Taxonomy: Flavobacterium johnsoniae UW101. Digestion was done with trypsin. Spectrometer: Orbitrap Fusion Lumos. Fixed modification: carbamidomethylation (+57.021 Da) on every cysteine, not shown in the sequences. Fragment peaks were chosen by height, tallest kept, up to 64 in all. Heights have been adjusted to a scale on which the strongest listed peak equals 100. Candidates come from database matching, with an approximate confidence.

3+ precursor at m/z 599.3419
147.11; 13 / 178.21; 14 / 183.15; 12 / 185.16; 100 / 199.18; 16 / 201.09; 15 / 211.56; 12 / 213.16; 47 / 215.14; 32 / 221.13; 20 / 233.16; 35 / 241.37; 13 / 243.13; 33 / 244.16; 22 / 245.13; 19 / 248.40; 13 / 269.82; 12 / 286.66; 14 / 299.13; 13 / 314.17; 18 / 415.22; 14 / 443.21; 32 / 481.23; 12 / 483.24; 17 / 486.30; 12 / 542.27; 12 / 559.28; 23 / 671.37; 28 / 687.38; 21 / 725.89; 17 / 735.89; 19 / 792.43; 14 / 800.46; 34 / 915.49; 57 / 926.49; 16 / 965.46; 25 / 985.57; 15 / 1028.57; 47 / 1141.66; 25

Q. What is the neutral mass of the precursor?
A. 1795.004 Da [(m/z − 1.00728) × 3].

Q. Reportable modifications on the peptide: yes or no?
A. Modifications to report: none.

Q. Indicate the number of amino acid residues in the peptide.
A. Its length is 16 residues.

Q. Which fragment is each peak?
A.
y(1) 147.11
y(5) 559.28
y(6) 687.38
y(7) 800.46
y(8) 915.49
y(9) 1028.57
y(10) 1141.66
y(12)++ 671.37
y(13)++ 735.89
y(14)++ 792.43
b(2) 213.16
a(2) 185.16
internal EA 201.09
internal LE-CO 215.14
internal LE 243.13
internal SNP 299.13
internal LEA 314.17
internal LEAE 443.21

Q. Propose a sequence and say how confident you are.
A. VLLEAEILDLKSNPNK
Estimated probability: 0.99

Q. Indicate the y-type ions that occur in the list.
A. y1, y5, y6, y7, y8, y9, y10, y12, y13 and y14.

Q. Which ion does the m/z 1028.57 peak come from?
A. m/z 1028.57 = y(9); the last 9 residues (LDLKSNPNK), charge 1+.